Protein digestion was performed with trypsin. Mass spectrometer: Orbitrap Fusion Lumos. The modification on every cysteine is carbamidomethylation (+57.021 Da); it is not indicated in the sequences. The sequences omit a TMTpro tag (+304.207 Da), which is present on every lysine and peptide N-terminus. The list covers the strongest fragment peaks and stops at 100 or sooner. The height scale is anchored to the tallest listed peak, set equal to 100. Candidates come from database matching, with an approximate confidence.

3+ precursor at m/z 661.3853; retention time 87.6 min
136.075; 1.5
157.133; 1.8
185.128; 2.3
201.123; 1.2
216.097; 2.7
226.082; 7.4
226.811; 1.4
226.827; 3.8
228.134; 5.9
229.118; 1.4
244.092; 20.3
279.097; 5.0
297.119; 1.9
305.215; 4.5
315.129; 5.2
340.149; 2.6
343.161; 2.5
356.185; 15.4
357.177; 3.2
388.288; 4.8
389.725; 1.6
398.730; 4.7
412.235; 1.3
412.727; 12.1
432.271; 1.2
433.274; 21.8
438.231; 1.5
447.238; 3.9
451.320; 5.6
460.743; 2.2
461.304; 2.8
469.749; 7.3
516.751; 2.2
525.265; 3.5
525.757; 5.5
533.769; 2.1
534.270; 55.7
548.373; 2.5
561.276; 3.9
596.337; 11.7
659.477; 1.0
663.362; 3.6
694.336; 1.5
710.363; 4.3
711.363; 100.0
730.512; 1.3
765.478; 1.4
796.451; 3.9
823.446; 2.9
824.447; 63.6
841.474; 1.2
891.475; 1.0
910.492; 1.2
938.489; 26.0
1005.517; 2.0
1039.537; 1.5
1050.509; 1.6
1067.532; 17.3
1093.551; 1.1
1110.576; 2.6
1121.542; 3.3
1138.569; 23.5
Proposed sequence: unassigned
Measured neutral mass: 1981.134 Da